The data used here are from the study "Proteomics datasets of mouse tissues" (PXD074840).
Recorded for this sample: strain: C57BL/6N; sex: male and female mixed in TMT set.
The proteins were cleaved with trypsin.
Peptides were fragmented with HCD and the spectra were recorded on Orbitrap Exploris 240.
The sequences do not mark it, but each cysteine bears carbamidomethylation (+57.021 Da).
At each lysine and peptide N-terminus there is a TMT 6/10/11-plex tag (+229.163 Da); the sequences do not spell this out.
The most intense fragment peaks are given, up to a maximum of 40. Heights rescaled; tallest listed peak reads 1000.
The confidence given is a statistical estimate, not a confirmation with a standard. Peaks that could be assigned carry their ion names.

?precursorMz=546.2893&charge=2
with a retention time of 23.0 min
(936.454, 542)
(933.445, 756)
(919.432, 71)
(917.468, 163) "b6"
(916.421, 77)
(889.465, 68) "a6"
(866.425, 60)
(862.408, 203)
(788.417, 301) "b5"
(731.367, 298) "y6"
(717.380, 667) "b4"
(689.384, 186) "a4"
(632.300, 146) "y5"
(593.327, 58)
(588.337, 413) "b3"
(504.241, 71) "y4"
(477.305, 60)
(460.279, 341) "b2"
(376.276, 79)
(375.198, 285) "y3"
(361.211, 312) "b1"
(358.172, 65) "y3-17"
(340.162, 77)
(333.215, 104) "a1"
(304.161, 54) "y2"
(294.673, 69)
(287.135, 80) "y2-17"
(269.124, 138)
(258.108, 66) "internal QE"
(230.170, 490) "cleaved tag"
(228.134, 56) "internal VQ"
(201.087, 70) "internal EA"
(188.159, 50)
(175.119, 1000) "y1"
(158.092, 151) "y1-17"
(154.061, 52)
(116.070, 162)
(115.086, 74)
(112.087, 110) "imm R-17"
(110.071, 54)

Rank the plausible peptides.
MVQEAER - almost certain

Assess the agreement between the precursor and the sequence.
The mass error is -0.3 ppm, as the calculated m/z is 546.2895.

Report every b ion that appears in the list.
b1, b2, b3, b4, b5 and b6.